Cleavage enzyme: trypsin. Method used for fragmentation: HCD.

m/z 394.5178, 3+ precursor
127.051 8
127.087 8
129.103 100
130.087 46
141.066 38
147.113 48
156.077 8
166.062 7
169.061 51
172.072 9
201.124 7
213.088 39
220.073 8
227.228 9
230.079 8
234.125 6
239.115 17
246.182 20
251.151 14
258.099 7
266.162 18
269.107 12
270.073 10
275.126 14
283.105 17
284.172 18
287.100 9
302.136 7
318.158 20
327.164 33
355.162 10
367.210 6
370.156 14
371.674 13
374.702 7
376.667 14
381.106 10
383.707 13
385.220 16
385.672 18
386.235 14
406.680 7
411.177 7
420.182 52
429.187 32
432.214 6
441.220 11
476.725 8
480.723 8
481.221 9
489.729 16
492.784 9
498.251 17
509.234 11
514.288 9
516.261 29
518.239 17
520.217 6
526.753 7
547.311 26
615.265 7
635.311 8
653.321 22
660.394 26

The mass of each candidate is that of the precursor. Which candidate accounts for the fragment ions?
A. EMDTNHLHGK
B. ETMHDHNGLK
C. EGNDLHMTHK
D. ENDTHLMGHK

The answer is C, EGNDLHMTHK. Match counts for b and y ions: 2 for A, 2 for B, 9 for C and 3 for D.

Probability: 0.99
Ions assigned: 147.113 y1; 284.172 y2; 385.220 y3; 516.261 y4; 653.321 y5; 327.164 y5²⁺; 383.707 y6²⁺; 441.220 y7²⁺; 526.753 y9²⁺; 129.103 y1-H2O; 130.087 y1-NH3; 266.162 y2-H2O; 367.210 y3-H2O; 498.251 y4-H2O; 635.311 y5-H2O; 318.158 y5-H2O²⁺; 374.702 y6-H2O²⁺; 432.214 y7-H2O²⁺; 489.729 y8-NH3²⁺; 518.239 y9-NH3²⁺; 169.061 b2-H2O; 283.105 b3-H2O; 287.100 internal-GND; 370.156 internal-HMT